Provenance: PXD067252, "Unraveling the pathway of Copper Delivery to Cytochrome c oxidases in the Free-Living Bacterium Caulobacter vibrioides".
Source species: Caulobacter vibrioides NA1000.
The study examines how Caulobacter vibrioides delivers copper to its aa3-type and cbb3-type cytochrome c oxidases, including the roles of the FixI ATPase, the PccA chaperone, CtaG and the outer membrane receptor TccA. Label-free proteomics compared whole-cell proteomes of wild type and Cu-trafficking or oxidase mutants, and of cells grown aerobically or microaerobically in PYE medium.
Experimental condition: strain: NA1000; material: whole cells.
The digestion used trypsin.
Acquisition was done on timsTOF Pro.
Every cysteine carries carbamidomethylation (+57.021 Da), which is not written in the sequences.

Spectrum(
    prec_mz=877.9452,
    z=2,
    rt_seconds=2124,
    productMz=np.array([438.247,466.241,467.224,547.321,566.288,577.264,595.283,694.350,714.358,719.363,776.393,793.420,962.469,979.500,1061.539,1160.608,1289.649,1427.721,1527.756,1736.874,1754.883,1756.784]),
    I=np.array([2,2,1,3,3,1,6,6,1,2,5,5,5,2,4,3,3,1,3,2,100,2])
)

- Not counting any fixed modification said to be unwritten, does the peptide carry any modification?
  No modifications to list.

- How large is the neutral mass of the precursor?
  1753.876 Da, from (m/z − 1.00728) × 2.

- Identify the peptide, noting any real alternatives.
  GAVTHEVVWGGDASITR
Chance of being right: 99%

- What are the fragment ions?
  - a5, 438.247
- b5, 466.241
- internal VTHE, 467.224
- y5, 547.321
- b6, 595.283
- b7, 694.350
- y7, 719.363
- y8, 776.393
- b8, 793.420
- y9, 962.469
- b9, 979.500
- y10, 1061.539
- y11, 1160.608
- y12, 1289.649
- y14, 1527.756
- precursor, 1754.883

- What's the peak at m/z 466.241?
  m/z: 466.241 | Ion: b5 | Description: the first 5 residues (GAVTH), charge 1+

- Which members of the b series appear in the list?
  b5, b6, b7, b8 and b9.

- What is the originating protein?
  TonB-dependent outer membrane channel HutA (hutA, A0A0H3CA06), residues 378 to 394.

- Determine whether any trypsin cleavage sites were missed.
  No missed cleavages.